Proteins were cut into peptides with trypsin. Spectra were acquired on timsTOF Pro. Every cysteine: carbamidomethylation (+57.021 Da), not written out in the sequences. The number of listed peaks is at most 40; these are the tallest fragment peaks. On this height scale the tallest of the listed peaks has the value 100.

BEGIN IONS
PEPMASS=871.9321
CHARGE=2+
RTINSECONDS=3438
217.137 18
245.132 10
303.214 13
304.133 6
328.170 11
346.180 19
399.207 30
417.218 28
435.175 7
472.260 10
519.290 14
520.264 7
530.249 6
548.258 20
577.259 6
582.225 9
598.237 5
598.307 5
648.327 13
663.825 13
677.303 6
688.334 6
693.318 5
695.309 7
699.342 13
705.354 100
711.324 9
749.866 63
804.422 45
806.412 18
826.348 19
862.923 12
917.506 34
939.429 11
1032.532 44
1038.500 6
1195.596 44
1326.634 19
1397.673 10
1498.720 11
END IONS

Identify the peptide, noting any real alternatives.
MITAMYDLVGETDRK (prob. 99%)

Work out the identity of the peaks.
a2 = 217.14, b2 = 245.13, y2 = 303.21, TAM internal = 304.13, b3-H2O = 328.17, b3 = 346.18, b4-H2O = 399.21, b4 = 417.22, y4 = 519.29, a5 = 520.26, b5-H2O = 530.25, b5 = 548.26, y10++ = 598.31, y5 = 648.33, y11++ = 663.83, y6-NH3 = 688.33, y12++ = 699.34, y6 = 705.35, b6 = 711.32, y13++ = 749.87, y7 = 804.42, y14++ = 806.41, b7 = 826.35, precursor-H2O++ = 862.92, y8 = 917.51, b8 = 939.43, y9 = 1032.53, b9 = 1038.50, y10 = 1195.60, y11 = 1326.63, y12 = 1397.67, y13 = 1498.72

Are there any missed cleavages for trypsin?
1, after R14.

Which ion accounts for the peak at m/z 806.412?
m/z 806.412 corresponds to y14++, i.e. the last 14 residues (ITAMYDLVGETDRK), charge 2+.